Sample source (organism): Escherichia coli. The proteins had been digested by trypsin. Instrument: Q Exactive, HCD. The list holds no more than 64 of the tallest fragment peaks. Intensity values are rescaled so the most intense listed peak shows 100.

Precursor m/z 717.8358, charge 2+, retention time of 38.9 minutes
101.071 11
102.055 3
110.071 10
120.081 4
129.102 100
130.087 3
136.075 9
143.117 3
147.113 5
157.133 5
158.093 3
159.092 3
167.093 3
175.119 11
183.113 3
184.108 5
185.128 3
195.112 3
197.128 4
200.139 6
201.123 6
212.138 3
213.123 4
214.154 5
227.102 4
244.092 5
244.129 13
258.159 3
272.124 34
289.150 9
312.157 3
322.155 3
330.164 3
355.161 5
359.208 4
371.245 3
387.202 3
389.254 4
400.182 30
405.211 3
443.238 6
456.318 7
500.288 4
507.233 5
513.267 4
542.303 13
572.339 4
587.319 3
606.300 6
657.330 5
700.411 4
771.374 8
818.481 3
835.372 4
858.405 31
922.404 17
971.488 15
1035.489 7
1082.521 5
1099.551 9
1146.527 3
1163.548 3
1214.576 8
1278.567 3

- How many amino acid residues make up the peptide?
  The peptide has 12 residues.

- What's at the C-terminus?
  R, arginine.

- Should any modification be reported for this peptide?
  Yes, namely carbamidomethylation on the N-terminus and oxidation on M11.

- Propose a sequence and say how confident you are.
  [Carbamidomethyl]-VDQLSNDVNAM[Oxidation]R
Reliability: probable, 90%

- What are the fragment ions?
  175.119: y1, 322.155: y2, 507.233: y4, 606.300: y5, 835.372: y7, 922.404: y8, 1035.489: y9, 1163.548: y10, 1278.567: y11, 272.124: b2, 400.182: b3, 513.267: b4, 158.093: y1-NH3, 443.238: y4-CH4SO, 542.303: y5-CH4SO, 657.330: y6-CH4SO, 771.374: y7-CH4SO, 858.405: y8-CH4SO, 971.488: y9-CH4SO, 1099.551: y10-CH4SO, 1146.527: y10-NH3, 1214.576: y11-CH4SO, 129.102: a1, 244.129: a2, 183.113: int. LS-H2O, 201.123: int. LS, 244.092: int. DQ, 101.071: Q immonium